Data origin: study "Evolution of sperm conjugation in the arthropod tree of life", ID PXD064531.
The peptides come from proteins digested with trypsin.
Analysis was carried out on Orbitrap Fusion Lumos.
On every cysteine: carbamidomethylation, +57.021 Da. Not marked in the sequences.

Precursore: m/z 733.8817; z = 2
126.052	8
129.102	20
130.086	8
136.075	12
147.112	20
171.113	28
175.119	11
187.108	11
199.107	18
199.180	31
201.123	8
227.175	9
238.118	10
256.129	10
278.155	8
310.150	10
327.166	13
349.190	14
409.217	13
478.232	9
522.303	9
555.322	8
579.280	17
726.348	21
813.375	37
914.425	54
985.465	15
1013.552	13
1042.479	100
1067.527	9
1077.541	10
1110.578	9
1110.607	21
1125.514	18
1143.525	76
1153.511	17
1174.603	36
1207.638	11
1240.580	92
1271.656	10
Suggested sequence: ILPTGATSFTEAMK (confidence 0.99)
Modified residues: none
Mass error: +0.1 ppm
Intensity explained: 73%
Bonds covered: 12 of 13
Peptide ends: one end was not made by the enzyme
Marked peaks: y1-H2O at 129.102 | y1-NH3 at 130.086 | y1 at 147.112 | internal PT-CO at 171.113 | internal PT at 199.107 | a2 at 199.180 | b2 at 227.175 | internal PTG-H2O at 238.118 | internal PTG at 256.129 | y2 at 278.155 | internal PTGA at 327.166 | y3 at 349.190 | y4 at 478.232 | y5 at 579.280 | y6 at 726.348 | y7 at 813.375 | y8 at 914.425 | y9 at 985.465 | y10 at 1042.479 | y11-H2O at 1125.514 | y11 at 1143.525 | y12 at 1240.580